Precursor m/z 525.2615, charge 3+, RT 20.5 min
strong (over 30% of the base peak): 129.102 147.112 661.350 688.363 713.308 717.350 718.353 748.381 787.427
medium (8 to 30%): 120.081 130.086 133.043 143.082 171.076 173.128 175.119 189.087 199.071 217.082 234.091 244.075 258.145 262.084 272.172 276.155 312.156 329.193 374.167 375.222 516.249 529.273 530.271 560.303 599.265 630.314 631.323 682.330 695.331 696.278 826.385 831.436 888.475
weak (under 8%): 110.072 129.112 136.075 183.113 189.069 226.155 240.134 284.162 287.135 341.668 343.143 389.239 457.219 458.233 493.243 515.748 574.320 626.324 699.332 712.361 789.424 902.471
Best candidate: KPEEDNISTNAVEK - very strong
Elemental formula: C65H108N18O27
Mass error: -0.3 ppm
Matched intensity: 41%
Bond coverage: 9 of 13
Marked peaks: b6 = 713.308; y7 = 748.381; y1-H2O = 129.102; y1 = 147.112; y6 = 661.350; y2 = 276.155; b6-NH3 = 696.278; y1-NH3 = 130.086; y2-H2O = 258.145; y5 = 560.303; b7 = 826.385; internal STNA = 374.167; b5 = 599.265; y3 = 375.222; b2 = 226.155; internal TNA = 287.135; b8++ = 457.219

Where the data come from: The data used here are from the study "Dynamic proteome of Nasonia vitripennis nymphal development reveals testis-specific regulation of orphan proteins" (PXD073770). Organism(s): Nasonia vitripennis. The sample was digested using trypsin. Source instrument: Q Exactive HF.